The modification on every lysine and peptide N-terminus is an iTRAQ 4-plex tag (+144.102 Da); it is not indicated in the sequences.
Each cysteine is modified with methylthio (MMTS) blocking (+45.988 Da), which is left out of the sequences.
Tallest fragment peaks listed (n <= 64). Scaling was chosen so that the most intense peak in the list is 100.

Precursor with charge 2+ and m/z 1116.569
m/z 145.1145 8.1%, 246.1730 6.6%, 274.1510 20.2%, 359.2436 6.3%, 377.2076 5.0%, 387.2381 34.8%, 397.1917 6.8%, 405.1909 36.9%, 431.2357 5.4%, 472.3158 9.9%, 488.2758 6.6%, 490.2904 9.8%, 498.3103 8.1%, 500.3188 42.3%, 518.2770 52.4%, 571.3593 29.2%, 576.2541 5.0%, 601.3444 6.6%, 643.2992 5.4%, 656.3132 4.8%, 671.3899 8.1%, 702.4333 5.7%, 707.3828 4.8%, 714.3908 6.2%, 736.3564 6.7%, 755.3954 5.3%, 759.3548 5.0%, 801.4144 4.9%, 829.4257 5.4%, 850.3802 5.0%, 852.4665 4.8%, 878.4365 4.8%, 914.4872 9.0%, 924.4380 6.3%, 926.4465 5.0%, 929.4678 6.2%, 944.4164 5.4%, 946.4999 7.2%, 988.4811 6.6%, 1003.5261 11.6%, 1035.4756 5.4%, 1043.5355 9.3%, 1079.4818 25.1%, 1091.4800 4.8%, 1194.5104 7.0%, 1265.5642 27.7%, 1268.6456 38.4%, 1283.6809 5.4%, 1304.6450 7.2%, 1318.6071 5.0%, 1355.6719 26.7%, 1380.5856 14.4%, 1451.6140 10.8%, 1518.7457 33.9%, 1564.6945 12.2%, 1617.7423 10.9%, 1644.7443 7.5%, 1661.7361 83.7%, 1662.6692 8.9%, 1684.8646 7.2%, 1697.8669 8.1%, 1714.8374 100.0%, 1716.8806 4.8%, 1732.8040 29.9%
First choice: ELLAPLADADTQNCVLAER (90%)
Modified residues: only the fixed ones | Intensity explained: 41% | Backbone bonds with an ion: 13 of 18 | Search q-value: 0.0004 | Taxon: Acidithiobacillus ferrooxidans | Neutral mass: 2231.123 Da
Annotation:
- b1, 274.1510
- a2, 359.2436
- b2, 387.2381
- a3, 472.3158
- y4, 488.2758
- b3, 500.3188
- b4, 571.3593
- y6, 736.3564
- y7, 850.3802
- y9, 1079.4818
- y10, 1194.5104
- y11, 1265.5642
- y12, 1380.5856
- y13, 1451.6140
- y14, 1564.6945
- y15-NH3, 1644.7443
- y15, 1661.7361
- y16, 1732.8040

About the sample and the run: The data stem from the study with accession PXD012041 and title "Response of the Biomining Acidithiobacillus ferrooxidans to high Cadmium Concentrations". The sample was prepared from Acidithiobacillus ferrooxidans ATCC 53993. Sample details: strain: ATCC 53993; material: cells; itraq mix: control (114), adapted to 100 mM CdSO4 (115), 60 min shock in 75 mM CdSO4 (116). The protease used was trypsin. What were the spectra measured on? TripleTOF 5600.